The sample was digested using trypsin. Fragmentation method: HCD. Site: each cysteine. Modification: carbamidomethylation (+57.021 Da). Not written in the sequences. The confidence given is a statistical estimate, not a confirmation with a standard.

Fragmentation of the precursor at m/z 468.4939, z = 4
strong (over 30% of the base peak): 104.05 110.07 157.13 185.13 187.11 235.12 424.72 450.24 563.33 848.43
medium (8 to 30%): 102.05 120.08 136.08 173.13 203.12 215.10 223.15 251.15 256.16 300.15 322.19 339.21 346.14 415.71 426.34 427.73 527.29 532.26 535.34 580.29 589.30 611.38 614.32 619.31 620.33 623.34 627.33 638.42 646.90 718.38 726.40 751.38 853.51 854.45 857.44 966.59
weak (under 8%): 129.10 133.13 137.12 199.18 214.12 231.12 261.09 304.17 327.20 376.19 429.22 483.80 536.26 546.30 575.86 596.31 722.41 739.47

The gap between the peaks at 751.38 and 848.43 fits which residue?
The gap amounts to 97.05; the matching residue is proline (P) at residue mass 97.05.

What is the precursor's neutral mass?
It comes to 1869.946 Da, via (m/z − 1.00728) × 4.

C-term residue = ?
Residue: arginine (R).

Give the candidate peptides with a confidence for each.
HLAQLMESIPHSPGPTR
Match probability: 0.99

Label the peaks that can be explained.
- 102.05: immonium E
- 104.05: immonium M
- 110.07: immonium H
- 223.15: a2
- 251.15: b2
- 304.17: b3-H2O
- 322.19: b3
- 376.19: y7++
- 415.71: y8-H2O++
- 424.72: y8++
- 450.24: b4
- 527.29: y5
- 546.30: b5-NH3
- 563.33: b5
- 580.29: y11-H2O++
- 589.30: y11++
- 596.31: y6-H2O
- 614.32: y6
- 751.38: y7
- 848.43: y8

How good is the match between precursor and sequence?
Calculated m/z: 468.4953; error: -2.9 ppm.

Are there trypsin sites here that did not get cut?
It has none.

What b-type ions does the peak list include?
b2, b3, b4 and b5.

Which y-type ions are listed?
y5, y6, y7, y8 and y11.